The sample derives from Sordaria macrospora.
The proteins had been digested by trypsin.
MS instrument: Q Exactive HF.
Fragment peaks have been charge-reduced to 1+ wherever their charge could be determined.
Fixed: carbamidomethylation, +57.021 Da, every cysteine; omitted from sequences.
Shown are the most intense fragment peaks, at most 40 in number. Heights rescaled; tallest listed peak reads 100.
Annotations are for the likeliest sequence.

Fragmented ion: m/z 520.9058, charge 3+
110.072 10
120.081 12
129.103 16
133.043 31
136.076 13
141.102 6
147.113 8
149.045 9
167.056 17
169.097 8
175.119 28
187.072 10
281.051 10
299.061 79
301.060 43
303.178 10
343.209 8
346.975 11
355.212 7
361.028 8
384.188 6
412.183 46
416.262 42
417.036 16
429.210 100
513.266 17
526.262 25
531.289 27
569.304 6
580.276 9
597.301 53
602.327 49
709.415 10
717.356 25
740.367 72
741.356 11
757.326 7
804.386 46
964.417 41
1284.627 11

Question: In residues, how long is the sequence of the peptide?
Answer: 14 amino acid residues.

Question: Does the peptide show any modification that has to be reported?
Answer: Modifications to report: none.

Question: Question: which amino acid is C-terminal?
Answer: R, that is, arginine.

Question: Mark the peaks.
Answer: {"imm C(cam)": 133.04, "int PA-CO": 141.10, "int PA": 169.10, "y1": 175.12, "int AD": 187.07, "y2": 303.18, "b4-NH3": 412.18, "y3": 416.26, "b4": 429.21, "b5": 526.26, "y4": 531.29, "a6": 569.30, "b6-NH3": 580.28, "b6": 597.30, "y5": 602.33, "y6": 717.36, "b7": 757.33, "y7": 804.39, "y8": 964.42}

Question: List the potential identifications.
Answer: KADNPACSDADLQR
Conf.: 0.99

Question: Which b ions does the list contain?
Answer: b4, b5, b6 and b7.